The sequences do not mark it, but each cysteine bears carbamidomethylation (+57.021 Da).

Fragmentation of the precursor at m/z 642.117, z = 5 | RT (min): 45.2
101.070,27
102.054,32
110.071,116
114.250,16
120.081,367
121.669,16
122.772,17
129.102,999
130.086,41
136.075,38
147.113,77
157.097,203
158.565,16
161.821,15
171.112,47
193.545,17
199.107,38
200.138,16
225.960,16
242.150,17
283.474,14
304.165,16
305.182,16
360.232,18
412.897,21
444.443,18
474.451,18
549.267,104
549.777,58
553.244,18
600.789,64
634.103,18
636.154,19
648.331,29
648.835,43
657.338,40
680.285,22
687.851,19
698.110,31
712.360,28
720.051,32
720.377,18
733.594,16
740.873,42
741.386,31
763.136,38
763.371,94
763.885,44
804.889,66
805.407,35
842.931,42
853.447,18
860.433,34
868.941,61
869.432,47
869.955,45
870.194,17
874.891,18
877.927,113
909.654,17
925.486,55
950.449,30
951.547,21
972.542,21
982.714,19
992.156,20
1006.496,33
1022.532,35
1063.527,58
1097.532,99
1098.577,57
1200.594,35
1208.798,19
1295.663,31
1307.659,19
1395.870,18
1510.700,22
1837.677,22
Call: GVFDCRTNVLGHLQQGGAPTPFDRNYGTK at M+1
Probability: 0.80
Also possible: none close
Measured neutral mass: 3205.549 Da (M+1 peak)
Labelled peaks: 101.070 Imm-Q | 110.071 Imm-H | 120.081 Imm-F | 129.102 a2 | 130.086 y1-NH3 | 136.075 Imm-Y | 147.113 y1 | 157.097 b2 | 171.112 int. LG | 199.107 int. PT | 242.150 int. LQ | 304.165 b3 | 305.182 y3 | 549.267 y9²⁺ | 648.331 y11²⁺ | 648.835 y11²⁺ isotope | 712.360 y13²⁺ | 720.377 y6-H2O | 740.873 y14²⁺ | 804.889 y15²⁺ | 1097.532 y9 | 1295.663 y11

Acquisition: The origin of the sample is Homo sapiens. Protease used: trypsin. Ion dissociation was performed by HCD.